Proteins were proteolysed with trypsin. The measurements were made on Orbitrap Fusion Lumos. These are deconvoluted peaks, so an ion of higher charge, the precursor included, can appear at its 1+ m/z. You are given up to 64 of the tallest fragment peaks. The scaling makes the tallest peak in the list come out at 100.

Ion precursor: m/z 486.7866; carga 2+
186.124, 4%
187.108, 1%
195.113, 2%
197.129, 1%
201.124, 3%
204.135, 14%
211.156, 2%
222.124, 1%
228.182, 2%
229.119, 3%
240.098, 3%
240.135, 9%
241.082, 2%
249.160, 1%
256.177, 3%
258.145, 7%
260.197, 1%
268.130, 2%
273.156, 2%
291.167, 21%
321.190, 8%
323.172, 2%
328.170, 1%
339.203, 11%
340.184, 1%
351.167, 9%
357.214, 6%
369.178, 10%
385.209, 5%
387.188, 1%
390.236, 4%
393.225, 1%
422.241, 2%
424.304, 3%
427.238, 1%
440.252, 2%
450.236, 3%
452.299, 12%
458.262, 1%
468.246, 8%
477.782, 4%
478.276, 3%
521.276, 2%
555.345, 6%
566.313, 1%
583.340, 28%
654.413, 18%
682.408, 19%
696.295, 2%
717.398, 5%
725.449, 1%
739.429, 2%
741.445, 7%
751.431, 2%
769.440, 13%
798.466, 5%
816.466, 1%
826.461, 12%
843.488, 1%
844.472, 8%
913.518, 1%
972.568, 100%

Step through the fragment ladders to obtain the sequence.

Precursor m/z 486.7866, charge 2+, neutral mass 971.559 Da.

We read the y series from the C-terminus, starting from water plus a proton (19.018):
y2 204.135: +185.117 = a gap, perhaps G + K
y3 291.167: +87.032 = S
y4 390.236: +99.069 = V
y5 521.276: +131.040 = M
y7 717.398: +196.122 = a gap, perhaps P + V
y8 816.466: +99.068 = V
From the last y ion to the whole peptide (MH+): 156.10 = R

Reading from the N-terminal end, the b series starts at a proton (1.007):
b2 256.177: +255.170 = a gap, perhaps R + V
b4 452.299: +196.122 = a gap, perhaps P + V
b5 583.340: +131.041 = M
b6 682.408: +99.068 = V
b7 769.440: +87.032 = S
b8 826.461: +57.021 = G
From the final b ion to the whole peptide (MH+ minus water): 128.09 = K

Putting the steps together: RV[196.122]MVSGK. This is not a full sequence.

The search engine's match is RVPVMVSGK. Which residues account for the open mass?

PV weighs 196.121, for the gap of 196.122.
Its calculated mass is 971.559 Da, and the precursor gives 971.559.

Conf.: 99%
Matched peaks: 186.124 = y2-H2O; 187.108 = y2-NH3; 204.135 = y2; 228.182 = a2; 256.177 = b2; 273.156 = y3-H2O; 291.167 = y3; 328.170 = PVM internal; 390.236 = y4; 424.304 = a4; 427.238 = VPVM internal; 452.299 = b4; 477.782 = precursor-H2O^2; 478.276 = precursor-NH3^2; 521.276 = y5; 555.345 = a5; 566.313 = b5-NH3; 583.340 = b5; 654.413 = a6; 682.408 = b6; 717.398 = y7; 741.445 = a7; 751.431 = b7-H2O; 769.440 = b7; 798.466 = a8; 816.466 = y8; 826.461 = b8; 972.568 = precursor